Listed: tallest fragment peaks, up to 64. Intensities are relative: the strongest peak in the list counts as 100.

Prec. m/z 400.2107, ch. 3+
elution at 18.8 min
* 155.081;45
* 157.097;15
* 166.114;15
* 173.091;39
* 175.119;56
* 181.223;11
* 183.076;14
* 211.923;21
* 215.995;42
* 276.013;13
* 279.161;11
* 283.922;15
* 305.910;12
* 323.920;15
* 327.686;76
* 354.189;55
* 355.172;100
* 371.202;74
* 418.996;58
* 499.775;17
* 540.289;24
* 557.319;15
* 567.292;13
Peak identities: y1 +R (175.12) | y2++ +R (166.11) | y4 +PE (557.32) | y4++ (279.16) | y5++ +P (327.69) | y6++ +S (371.20) | y8++ +EK (499.78) | y4-NH3 (540.29) | b2-H2O (183.08) | a2 (173.09)
Top candidate: EAEKSPPERR
Posterior probability: 99%
Mods: none | Elemental formula: C49H83N17O18 | Calculated monoisotopic mass: 1197.6102 Da | Precursor mass error: +0.1 ppm | Intensity explained: 45% | Cleavages seen: 6 of 9 | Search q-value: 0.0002 | Protein match: Na(+)/H(+) exchange regulatory cofactor NHE-RF (NHERF1, A0A9L0SL59) | Protein positions: 146-155 | Organism: Equus caballus

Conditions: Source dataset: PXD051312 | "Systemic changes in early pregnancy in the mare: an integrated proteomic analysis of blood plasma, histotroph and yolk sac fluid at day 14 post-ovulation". The sample material stems from Equus caballus. Proteins were subjected to digestion with trypsin. Fragmentation was carried out by HCD.